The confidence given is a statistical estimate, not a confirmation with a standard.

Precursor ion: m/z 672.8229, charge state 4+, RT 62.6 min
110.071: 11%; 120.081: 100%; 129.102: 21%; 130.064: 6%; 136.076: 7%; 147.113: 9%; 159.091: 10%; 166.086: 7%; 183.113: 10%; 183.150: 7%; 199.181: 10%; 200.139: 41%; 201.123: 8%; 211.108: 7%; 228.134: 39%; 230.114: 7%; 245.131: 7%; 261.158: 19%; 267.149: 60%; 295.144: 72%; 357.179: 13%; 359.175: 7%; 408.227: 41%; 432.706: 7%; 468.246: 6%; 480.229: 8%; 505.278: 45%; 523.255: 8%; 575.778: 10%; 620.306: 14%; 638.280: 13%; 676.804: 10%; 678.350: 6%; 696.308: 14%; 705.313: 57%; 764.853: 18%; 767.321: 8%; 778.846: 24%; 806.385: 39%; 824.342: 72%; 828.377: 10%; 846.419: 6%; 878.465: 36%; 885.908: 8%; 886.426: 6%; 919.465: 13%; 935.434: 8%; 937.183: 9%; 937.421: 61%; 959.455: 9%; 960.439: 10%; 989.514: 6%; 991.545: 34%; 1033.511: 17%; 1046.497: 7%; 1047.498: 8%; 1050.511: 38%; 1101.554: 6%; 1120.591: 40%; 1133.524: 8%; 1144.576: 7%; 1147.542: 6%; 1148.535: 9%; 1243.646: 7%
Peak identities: 147.113 [y1 +K] | 261.158 [y2 +N] | 408.227 [y3 +F] | 505.278 [y4 +P] | 620.306 [y5 +D] | 806.385 [y6 +W] | 919.465 [y7 +I] | 1033.511 [y8 +N] | 359.175 [b6^2+] | 432.706 [b7^2+ +F] | 935.434 [b8 +A] | 575.778 [b11^2+ +TGG] | 676.804 [b13^2+ +SD] | 705.313 [b14^2+ +G] | 778.846 [b15^2+ +F] | 828.377 [b16^2+ +V] | 129.102 [y1-H2O] | 1133.524 [b11-NH3] | 696.308 [b14-H2O^2+] | 230.114 [internal ATG] | 110.071 [immonium H] | 120.081 [immonium F] | 159.091 [immonium W]
Best hit: HNIHNTFATGGSDGFVNIWDPFNK
ID confidence: 0.99
Calculated mass: 2687.2517 Da; Precursor error: +4.0 ppm; Share of listed intensity explained: 40%; Backbone bonds with an ion: 15 of 23; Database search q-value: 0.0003; Taxon: Homo sapiens; Order taken from the database: H1-T6, T9-G11, S12-D13

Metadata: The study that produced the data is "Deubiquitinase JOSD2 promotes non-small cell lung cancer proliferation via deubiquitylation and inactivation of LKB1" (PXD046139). Sample source (organism): Homo sapiens. Sample conditions: material: cell lysate affinity pull-down. Cleavage enzyme: trypsin. Fragmentation by HCD; spectra measured on Q Exactive Plus.